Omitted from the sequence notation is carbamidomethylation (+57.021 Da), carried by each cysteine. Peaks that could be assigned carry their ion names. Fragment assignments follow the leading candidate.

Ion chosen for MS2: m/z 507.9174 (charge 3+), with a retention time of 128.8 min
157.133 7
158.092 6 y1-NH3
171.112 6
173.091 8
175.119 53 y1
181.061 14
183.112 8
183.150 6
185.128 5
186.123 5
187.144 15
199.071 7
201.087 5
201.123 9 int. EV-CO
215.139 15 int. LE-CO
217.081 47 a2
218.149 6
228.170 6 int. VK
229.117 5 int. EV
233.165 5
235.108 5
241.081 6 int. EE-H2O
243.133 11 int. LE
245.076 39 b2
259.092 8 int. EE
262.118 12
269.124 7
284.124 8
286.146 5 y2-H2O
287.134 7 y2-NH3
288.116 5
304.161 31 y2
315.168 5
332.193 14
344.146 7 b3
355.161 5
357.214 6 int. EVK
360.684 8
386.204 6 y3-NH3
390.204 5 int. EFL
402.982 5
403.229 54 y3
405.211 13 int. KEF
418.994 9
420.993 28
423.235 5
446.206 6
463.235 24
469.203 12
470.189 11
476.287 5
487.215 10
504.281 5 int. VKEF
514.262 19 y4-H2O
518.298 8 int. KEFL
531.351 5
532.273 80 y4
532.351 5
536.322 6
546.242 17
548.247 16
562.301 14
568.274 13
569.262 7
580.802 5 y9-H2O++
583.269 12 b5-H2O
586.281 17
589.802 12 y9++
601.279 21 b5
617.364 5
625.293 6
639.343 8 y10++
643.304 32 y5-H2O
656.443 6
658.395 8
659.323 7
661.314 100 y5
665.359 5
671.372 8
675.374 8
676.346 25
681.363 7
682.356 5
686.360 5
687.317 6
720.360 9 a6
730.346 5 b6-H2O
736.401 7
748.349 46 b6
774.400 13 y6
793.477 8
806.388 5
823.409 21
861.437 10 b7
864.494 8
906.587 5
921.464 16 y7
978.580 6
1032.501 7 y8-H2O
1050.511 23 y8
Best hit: DEVKEFLEEVER
P(correct): 0.99
Modifications: none | Formula: C66H104N16O25 | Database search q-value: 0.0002 | Source protein: Ferredoxin oxidoreductase beta subunit (forB2, O67230) | Protein positions: 270-281 | Organism: Aquifex aeolicus | Neutral mass: 1520.730 Da | Cleavage: one end was not made by the enzyme

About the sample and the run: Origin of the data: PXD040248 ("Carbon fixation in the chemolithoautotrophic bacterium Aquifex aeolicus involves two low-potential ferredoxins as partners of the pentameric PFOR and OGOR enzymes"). The sample under study is from Aquifex aeolicus. Recorded for this sample: strain: VF5; material: cells; medium: SME mineral medium with thiosulfate under H2/CO2; time: late exponential phase; extract: total protein extract (5% SDS), S-Trap digestion. Digestion of the proteins employed trypsin. Mass spectrometer Q Exactive, fragmentation HCD.